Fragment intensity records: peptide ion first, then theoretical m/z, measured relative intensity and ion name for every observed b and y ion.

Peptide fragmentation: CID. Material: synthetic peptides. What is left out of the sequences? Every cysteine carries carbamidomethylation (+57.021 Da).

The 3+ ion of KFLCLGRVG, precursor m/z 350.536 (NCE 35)
166.108	1	y3^2
175.108	8	y2
194.619	33	y4^2
195.131	33	b3^2
251.161	91	y5^2
275.146	291	b4^2
276.171	40	b2
331.688	264	b5^2
360.199	26	b6^2
388.230	999	y4
389.255	298	b3
438.250	21	b7^2
461.252	9	y8^2
487.784	20	b8^2
501.314	339	y5
549.285	518	b4
661.345	1	y6
662.369	18	b5
774.429	1	y7

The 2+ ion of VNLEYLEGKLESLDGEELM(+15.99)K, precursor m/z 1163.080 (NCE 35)
327.203	10	b3
407.232	105	y3
456.245	28	b4
536.275	148	y4
580.322	10	b10^2
583.766	9	y10^2
619.309	73	b5
640.308	16	y11^2
665.317	23	y5
688.359	51	b12^2
704.355	79	y12^2
722.339	999	y6
732.393	157	b6
802.414	25	b14^2
830.925	13	b15^2
837.366	239	y7
861.435	241	b7
895.446	68	b16^2
918.457	104	b8
950.450	122	y8
1037.482	681	y9
1046.552	193	b9
1056.525	165	y18^2
1090.027	70	b19^2
1113.546	42	y19^2
1166.525	14	y10
1279.609	592	y11
1288.678	474	b11
1375.710	103	b12
1407.704	150	y12
1464.725	590	y13
1488.794	207	b13
1593.768	249	y14
1603.821	973	b14
1660.843	28	b15
1706.852	181	y15
1789.885	152	b16
1869.915	82	y16
1918.928	113	b17
1998.958	11	y17

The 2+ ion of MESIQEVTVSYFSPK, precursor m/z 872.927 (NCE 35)
244.166	8	y2
261.090	50	b2
331.198	228	y3
348.122	69	b3
414.219	4	y7^2
461.206	49	b4
478.266	77	y4
514.277	3	y9^2
589.265	69	b5
641.329	301	y5
699.369	16	y12^2
718.308	109	b6
728.361	999	y6
742.885	36	y13^2
807.406	27	y14^2
817.376	262	b7
827.430	280	y7
918.424	77	b8
928.477	850	y8
1017.492	193	b9
1027.546	401	y9
1104.524	58	b10
1156.589	399	y10
1267.588	43	b11
1284.647	521	y11
1397.731	140	y12
1414.656	107	b12
1484.763	195	y13
1501.688	64	b13
1598.741	2	b14
1613.806	4	y14

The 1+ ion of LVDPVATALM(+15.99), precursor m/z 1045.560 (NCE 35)
328.187	5	b3
350.174	7	y3
425.239	9	b4
451.222	60	y4
522.259	125	y5
524.308	27	b5
595.345	151	b6
621.328	7	y6
696.393	242	b7
718.380	364	y7
767.430	740	b8
833.407	188	y8
880.514	999	b9
932.476	4	y9

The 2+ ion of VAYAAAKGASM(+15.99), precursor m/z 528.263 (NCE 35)
166.053	103	y1
171.113	96	b2
253.085	484	y2
255.123	1	y5^2
324.122	13	y3
326.160	4	y7^2
334.176	256	b3
338.195	12	b7^2
366.706	1	b8^2
381.144	301	y4
402.224	6	b9^2
405.213	334	b4
443.210	999	y9^2
445.740	59	b10^2
476.250	437	b5
478.729	37	y10^2
509.239	322	y5
547.287	300	b6
580.276	764	y6
651.313	846	y7
675.382	277	b7
722.350	495	y8
732.404	20	b8
803.441	749	b9
885.413	385	y9
890.473	235	b10
956.451	29	y10

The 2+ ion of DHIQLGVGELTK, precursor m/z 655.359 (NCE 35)
248.160	33	y2
253.093	462	b2
352.203	4	y7^2
361.245	55	y3
366.177	418	b3
475.241	8	b9^2
490.287	75	y4
494.236	246	b4
529.316	23	y10^2
531.783	10	b10^2
547.309	238	y5
582.306	14	b11^2
597.846	343	y11^2
607.320	354	b5
646.377	999	y6
664.341	42	b6
703.398	635	y7
763.410	158	b7
816.483	384	y8
820.431	64	b8
944.541	690	y9
949.474	80	b9
1057.625	612	y10
1062.558	80	b10
1163.605	58	b11

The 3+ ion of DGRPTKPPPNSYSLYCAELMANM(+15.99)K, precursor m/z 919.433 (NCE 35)
294.148	29	y2
328.180	44	b6^2
329.157	149	b3
362.180	19	y6^2
376.706	73	b7^2
408.191	132	y3
425.233	86	b8^2
426.210	50	b4
462.220	106	y8^2
479.228	101	y4
527.257	188	b5
530.780	87	b10^2
574.296	116	b11^2
610.269	225	y5
655.352	857	b6
680.309	69	y11^2
699.344	325	b13^2
723.353	353	y6
752.405	98	b7
755.886	578	b14^2
805.357	269	y13^2
837.418	999	b15^2
848.873	132	y14^2
849.458	208	b8
852.395	587	y7
923.432	46	y8
952.952	275	b17^2
954.420	111	y16^2
1002.947	119	y17^2
1017.473	669	b18^2
1051.473	609	y18^2
1060.553	252	b10
1074.015	408	b19^2
1083.463	762	y9
1115.521	116	y19^2
1139.535	605	b20^2
1147.585	122	b11
1166.045	172	y20^2
1175.054	473	b21^2
1214.571	170	y21^2
1232.075	251	b22^2
1246.526	667	y10
1292.621	57	y22^2
1305.593	154	b23^2
1310.649	60	b12
1359.611	241	y11
1397.681	62	b13
1446.643	195	y12
1510.765	78	b14
1609.706	34	y13
1673.828	35	b15
1696.738	21	y14
1833.859	8	b16
1907.834	25	y16

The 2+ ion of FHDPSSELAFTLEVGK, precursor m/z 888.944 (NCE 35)
285.135	191	b2
303.203	19	y3
400.162	303	b3
432.245	25	y4
432.745	25	y8^2
457.206	4	b8^2
489.287	3	y9^2
492.725	6	b9^2
497.214	8	b4
545.329	41	y5
566.259	12	b10^2
584.246	17	b5
597.324	36	y11^2
616.783	10	b11^2
646.377	100	y6
671.278	25	b6
673.325	10	b12^2
689.367	19	y13^2
737.846	27	b13^2
746.880	22	y14^2
787.380	12	b14^2
793.445	101	y7
800.321	60	b7
815.410	161	y15^2
815.891	161	b15^2
864.483	128	y8
913.405	70	b8
977.567	105	y9
984.442	96	b9
1106.609	41	y10
1131.510	121	b10
1193.641	60	y11
1232.558	43	b11
1280.673	33	y12
1345.642	49	b12
1377.726	999	y13
1474.685	109	b13
1492.753	575	y14
1573.753	78	b14
1629.812	6	y15
1630.775	21	b15

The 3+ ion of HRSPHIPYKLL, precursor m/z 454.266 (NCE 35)
132.102	18	y1
147.587	2	b2^2
187.144	6	y3^2
191.103	6	b3^2
245.186	83	y2
294.167	319	b2
308.159	999	b5^2
317.202	205	y5^2
364.701	897	b6^2
373.281	137	y3
373.744	137	y6^2
381.199	17	b3
413.228	23	b7^2
442.274	52	y7^2
478.252	16	b4
490.800	23	y8^2
494.759	81	b8^2
534.316	13	y9^2
536.344	27	y4
558.807	256	b9^2
612.367	6	y10^2
615.311	628	b5
615.349	628	b10^2
633.397	879	y5
728.395	150	b6
746.481	52	y6
825.448	1	b7
883.540	1	y7
988.511	1	b8
1067.625	1	y9

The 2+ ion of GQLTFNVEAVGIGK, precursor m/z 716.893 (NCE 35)
204.134	89	y2
299.171	182	b3
317.218	93	y3
337.198	9	y7^2
374.240	880	y4
400.219	197	b4
443.753	2	y9^2
473.308	275	y5
517.287	18	y10^2
544.345	354	y6
547.287	128	b5
567.811	13	y11^2
624.353	268	y12^2
661.330	92	b6
673.388	696	y7
760.399	200	b7
772.456	332	y8
886.499	839	y9
889.441	116	b8
960.479	139	b9
1033.568	785	y10
1059.547	580	b10
1116.568	113	b11
1134.615	999	y11
1229.652	613	b12
1247.699	415	y12
1286.674	40	b13
1375.758	1	y13

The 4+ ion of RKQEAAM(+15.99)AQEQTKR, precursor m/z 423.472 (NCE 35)
175.119	348	y1
202.634	50	y3^2
205.119	27	b5^3
207.135	35	b3^2
221.126	24	y5^3
228.798	80	b6^3
263.812	34	y6^3
277.810	137	b7^3
285.203	117	b2
303.214	158	y2
307.174	337	b5^2
331.185	976	y5^2
336.503	179	y8^3
342.693	303	b6^2
344.175	269	b9^3
360.182	198	y9^3
383.861	191	y10^3
387.189	116	b10^3
404.262	985	y3
413.262	459	b3
416.211	999	b7^2
430.733	245	y7^2
451.729	27	b8^2
463.558	80	b12^3
504.251	549	y8^2
512.260	324	y13^3
515.759	354	b9^2
532.320	260	y4
539.769	889	y9^2
542.305	118	b4
575.288	336	y10^2
580.280	191	b10^2
613.342	52	b5
639.809	45	y11^2
644.309	116	b11^2
661.363	176	y5
694.833	45	b12^2
758.880	10	b13^2
767.886	11	y13^2
789.421	33	y6